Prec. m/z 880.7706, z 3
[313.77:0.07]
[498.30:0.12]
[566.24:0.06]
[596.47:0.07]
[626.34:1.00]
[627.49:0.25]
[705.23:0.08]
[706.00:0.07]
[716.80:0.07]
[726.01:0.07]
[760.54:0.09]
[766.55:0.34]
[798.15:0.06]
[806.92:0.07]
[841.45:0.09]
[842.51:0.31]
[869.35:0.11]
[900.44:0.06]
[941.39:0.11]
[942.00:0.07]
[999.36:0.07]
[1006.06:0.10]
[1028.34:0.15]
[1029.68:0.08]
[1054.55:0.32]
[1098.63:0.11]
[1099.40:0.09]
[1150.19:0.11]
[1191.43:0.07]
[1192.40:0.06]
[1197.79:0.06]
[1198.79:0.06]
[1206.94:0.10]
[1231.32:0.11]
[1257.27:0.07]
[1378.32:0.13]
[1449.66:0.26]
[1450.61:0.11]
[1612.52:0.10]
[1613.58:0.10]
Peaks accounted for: 626.34 y5+, 313.77 y5++, 842.51 y7+ +TD, 1028.34 y9+ +GE, 1191.43 y10+ +Y, 596.47 y10++, 705.23 y12++ +FA, 1098.63 y19++, 766.55 y20+++ +T, 1206.94 y21++ +D, 1231.32 b11+, 1378.32 b12+ +F, 1449.66 b13+ +A, 1612.52 b14+ +Y, 806.92 b14++, 941.39 b17-H2O++ or y16++, 627.49 y5+ isotope, 1192.40 y10+ isotope, 1450.61 b13+ isotope, 1613.58 b14+ isotope
Candidate peptides: {"DLDTGEEVTRDFAYGETDPLIRK": "fairly confident"}
Bonds covered: 9 of 22; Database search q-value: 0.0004; Measured neutral mass: 2639.290 Da

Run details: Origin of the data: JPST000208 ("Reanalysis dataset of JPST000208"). Sample organism: Homo sapiens. Experimental condition: material: cultured cells; health: colorectal cancer; mixed cell lines: SW480 (non-metastatic) and SW620 (metastatic). The sample was digested using trypsin. The peptides were measured on LTQ Orbitrap Velos. Fragment tolerance: 0.5 m/z.